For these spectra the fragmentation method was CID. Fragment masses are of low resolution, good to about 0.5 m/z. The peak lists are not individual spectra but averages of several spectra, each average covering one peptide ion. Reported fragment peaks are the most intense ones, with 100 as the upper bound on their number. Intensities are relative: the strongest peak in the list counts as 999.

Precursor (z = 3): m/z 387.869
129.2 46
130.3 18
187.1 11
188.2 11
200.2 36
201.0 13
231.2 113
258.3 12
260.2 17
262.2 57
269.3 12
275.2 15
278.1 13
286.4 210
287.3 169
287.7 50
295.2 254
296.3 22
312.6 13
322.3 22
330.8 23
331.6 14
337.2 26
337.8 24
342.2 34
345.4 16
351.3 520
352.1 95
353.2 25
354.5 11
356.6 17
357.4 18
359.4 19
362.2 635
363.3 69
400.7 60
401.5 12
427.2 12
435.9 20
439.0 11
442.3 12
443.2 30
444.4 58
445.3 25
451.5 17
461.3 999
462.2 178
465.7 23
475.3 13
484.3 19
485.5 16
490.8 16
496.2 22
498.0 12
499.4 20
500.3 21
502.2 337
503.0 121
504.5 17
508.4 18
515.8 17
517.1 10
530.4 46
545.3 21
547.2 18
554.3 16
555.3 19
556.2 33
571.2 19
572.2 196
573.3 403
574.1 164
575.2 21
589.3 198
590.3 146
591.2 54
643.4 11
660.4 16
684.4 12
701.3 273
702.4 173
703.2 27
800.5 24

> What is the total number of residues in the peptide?
It has 10 residues.

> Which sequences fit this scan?
MQELAQVSQK
Confidence: 99%

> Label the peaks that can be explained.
{"y4^2": 231.2, "y5^2": 295.2, "y6^2": 330.8, "b6-H2O^2": 342.2, "b6^2": 351.3, "y3": 362.2, "y3 M+1": 363.3, "b7^2": 400.7, "y4": 461.3, "y4 M+1": 462.2, "b4": 502.2, "b5-NH3": 556.2, "b5": 573.3, "y5": 589.3, "b6": 701.3, "b7": 800.5}